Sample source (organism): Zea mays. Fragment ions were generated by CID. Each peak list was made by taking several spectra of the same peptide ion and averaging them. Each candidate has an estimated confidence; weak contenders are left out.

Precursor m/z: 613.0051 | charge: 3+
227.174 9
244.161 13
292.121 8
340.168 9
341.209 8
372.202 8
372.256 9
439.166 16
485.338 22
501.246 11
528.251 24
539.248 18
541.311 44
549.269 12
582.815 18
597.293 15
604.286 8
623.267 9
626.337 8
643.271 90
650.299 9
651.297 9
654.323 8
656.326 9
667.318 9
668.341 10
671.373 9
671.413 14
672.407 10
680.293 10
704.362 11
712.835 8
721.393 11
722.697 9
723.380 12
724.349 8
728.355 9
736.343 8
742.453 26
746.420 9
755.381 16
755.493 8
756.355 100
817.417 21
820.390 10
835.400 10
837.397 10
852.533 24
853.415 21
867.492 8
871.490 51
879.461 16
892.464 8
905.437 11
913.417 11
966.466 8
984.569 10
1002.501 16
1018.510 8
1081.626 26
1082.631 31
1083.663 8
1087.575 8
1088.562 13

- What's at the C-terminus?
  Lysine (K)

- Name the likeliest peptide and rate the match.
  1. HINYDIPLEAWIKPK (almost certain, 99%)

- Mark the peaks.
  244.161	y2
372.256	y3
485.338	y4
671.413	y5
742.453	y6
871.490	y7
984.569	y8
1081.626	y9
541.311	y9++
528.251	b4
643.271	b5
756.355	b6
853.415	b7
835.400	b7-H2O
724.349	b12-H2O++
728.355	a6
597.293	int(PLEAW)
672.407	y5 isotope
1082.631	y9 isotope

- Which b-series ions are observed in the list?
  b4, b5, b6 and b7.

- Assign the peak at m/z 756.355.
  The peak at m/z 756.355 belongs to b6, i.e. the first 6 residues (HINYDI), charge 1+.

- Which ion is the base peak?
  m/z 756.355 represents b6, namely the first 6 residues (HINYDI), charge 1+.